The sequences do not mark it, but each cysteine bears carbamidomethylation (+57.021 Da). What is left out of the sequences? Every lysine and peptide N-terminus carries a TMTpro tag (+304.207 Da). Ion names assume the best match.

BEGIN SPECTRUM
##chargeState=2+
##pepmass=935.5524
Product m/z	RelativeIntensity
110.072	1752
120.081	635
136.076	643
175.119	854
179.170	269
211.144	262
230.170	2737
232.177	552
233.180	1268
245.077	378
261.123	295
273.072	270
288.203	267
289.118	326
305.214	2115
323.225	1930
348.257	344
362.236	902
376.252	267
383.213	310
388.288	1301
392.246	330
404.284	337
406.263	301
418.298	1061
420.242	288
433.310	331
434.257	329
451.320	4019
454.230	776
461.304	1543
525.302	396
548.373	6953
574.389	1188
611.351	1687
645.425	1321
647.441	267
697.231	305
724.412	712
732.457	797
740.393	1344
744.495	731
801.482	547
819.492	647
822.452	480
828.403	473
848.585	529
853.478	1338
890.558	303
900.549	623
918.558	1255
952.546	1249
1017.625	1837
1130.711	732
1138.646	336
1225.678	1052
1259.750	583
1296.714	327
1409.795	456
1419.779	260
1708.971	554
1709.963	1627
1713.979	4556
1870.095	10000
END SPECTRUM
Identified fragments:
ion	m/z
tag ion	305.214
b1	362.236
a2	433.310
y1	451.320
b2	461.304
b3	574.389
y2	611.351
b4	645.425
b5	732.457
y3	740.393
b6-H2O	801.482
b6	819.492
y4	853.478
a7	890.558
b7-H2O	900.549
b7	918.558
y5	952.546
b8	1017.625
b9	1130.711
y7	1138.646
y8	1225.678
b10	1259.750
y9	1296.714
y10	1409.795
b11	1419.779
parent	1870.095
Sequence: GVLASSVVLECK [firm]
Chemical formula: C70[13C]14H146N16[15N]4O24S
Monoisotopic mass: 1869.0891 Da
Mass error: +0.6 ppm
Backbone bonds with an ion: 11 of 11
Protein match: Titin (TTN, A0A9F5I8Y1)
Protein positions: 5362-5373
Observed mass: 1869.090 Da
Specificity: one end was not made by the enzyme

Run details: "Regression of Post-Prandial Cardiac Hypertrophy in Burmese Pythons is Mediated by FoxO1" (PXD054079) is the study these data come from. Taxon: Python bivittatus. Conditions of this sample: material: heart ventricle tissue; mixed: pooled feeding timepoints (TMT multiplex). The digestion used trypsin. Spectra from Q Exactive HF-X. Charge deconvolution was applied to those fragments whose charge was readable.